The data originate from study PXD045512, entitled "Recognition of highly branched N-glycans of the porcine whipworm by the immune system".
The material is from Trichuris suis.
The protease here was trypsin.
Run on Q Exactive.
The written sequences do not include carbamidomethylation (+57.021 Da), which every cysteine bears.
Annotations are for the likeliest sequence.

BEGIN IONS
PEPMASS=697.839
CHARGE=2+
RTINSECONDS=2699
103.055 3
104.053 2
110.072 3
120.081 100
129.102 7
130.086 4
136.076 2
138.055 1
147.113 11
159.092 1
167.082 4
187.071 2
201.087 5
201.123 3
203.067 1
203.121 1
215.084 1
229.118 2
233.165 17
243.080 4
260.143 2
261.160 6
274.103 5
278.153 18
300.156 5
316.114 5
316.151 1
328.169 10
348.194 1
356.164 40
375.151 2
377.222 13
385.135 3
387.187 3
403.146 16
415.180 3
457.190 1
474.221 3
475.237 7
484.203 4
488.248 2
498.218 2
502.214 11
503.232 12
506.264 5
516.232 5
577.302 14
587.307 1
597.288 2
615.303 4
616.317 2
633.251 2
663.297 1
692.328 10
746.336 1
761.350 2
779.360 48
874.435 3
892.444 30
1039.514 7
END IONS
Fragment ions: 147.113 is y1, 278.153 is y2, 377.222 is y3, 506.264 is y4, 577.302 is y5, 692.328 is y6, 779.360 is y7, 892.444 is y8, 1039.514 is y9, 243.080 is b2, 356.164 is b3, 503.232 is b4, 616.317 is b5, 129.102 is y1-H2O, 130.086 is y1-NH3, 260.143 is y2-H2O, 761.350 is y7-H2O, 874.435 is y8-H2O, 215.084 is a2, 328.169 is a3, 475.237 is a4, 187.071 is internal DA, 201.087 is internal AE, 201.123 is internal LS, 203.067 is internal SD, 229.118 is internal EV, 233.165 is internal LF-CO, 261.160 is internal LF, 274.103 is internal SDA, 300.156 is internal AEV, 316.114 is internal DAE, 316.151 is internal LSD, 348.194 is internal FLS, 387.187 is internal LSDA, 403.146 is internal SDAE, 415.180 is internal DAEV, 104.053 is imm(M), 120.081 is imm(F)
First choice: [Gln->pyro-Glu]-QMLFLSDAEVMK, confident
PTMs: cyclisation to pyroglutamate on the N-terminus | Monoisotopic mass: 1393.6622 Da | Cleavages seen: 10 of 11 | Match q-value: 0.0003 | From protein: Fructose-bisphosphate aldolase (M513_00518, A0A085MNM9) | Organism: Trichuris suis | Residues whose order the peaks leave open: Q1-M2